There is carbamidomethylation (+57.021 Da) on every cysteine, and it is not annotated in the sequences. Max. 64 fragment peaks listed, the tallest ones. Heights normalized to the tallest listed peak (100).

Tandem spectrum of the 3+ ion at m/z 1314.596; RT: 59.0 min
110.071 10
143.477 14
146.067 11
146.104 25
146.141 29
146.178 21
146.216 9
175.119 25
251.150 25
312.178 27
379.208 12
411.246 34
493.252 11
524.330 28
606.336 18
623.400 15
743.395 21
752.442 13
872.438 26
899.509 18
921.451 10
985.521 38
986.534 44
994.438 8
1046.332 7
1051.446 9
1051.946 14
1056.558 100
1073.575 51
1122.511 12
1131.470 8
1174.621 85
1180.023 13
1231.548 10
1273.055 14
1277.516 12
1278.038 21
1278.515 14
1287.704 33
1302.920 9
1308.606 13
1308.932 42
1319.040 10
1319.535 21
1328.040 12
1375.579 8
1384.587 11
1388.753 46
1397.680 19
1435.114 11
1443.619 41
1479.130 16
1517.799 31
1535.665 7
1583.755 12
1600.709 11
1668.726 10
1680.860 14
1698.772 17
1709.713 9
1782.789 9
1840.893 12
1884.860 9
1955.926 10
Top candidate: LHQNLHELAPEDADDCQDCYETLTSSFEVIVHR
Match confidence: high, 99%
Formula: C167H253N47O60S2; Explained intensity: 79%; Backbone bonds with an ion: 27 of 32; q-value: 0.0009; Organism: Caenorhabditis elegans; Observed mass: 3940.766 Da; Residues whose order the peaks leave open: L1-H2, P10-D12, A13-D14, C16-Q17
Explained peaks: y1 (175.12) | y2 (312.18) | y3 (411.25) | y4 (524.33) | y5 (623.40) | y6 (752.44) | y7 (899.51) | y8 (986.53) | y9 (1073.58) | y10 (1174.62) | y11 (1287.70) | y12 (1388.75) | y13 (1517.80) | y14 (1680.86) | y15 (1840.89) | y16 (1955.93) | y18++ (1122.51) | y19++ (1180.02) | y21++ (1273.06) | y24++ (1443.62) | y25++ (1479.13) | y26++ (1535.67) | y28++ (1668.73) | b2 (251.15) | b3 (379.21) | b4 (493.25) | b5 (606.34) | b6 (743.40) | b7 (872.44) | b8 (985.52) | b9 (1056.56) | b12 (1397.68) | b14 (1583.76) | b15 (1698.77) | b18++ (1051.45) | b19++ (1131.47) | b21++ (1277.52) | b22++ (1328.04) | b23++ (1384.59) | b24++ (1435.11) | b29++ (1709.71) | b22-H2O++ (1319.04) | b22-NH3++ (1319.54) | b23-H2O++ (1375.58) | immonium H (110.07) | b18++ iso1 (1051.95)

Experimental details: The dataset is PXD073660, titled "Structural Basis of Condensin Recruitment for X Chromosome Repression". This one is from Caenorhabditis elegans. Sample details: treatment: BS3 cross-linking; dose: 0.5 mM BS3; extract: in-gel trypsin digest of cross-linked bands. Digest: trypsin. The mass spectrometer was Orbitrap Ascend.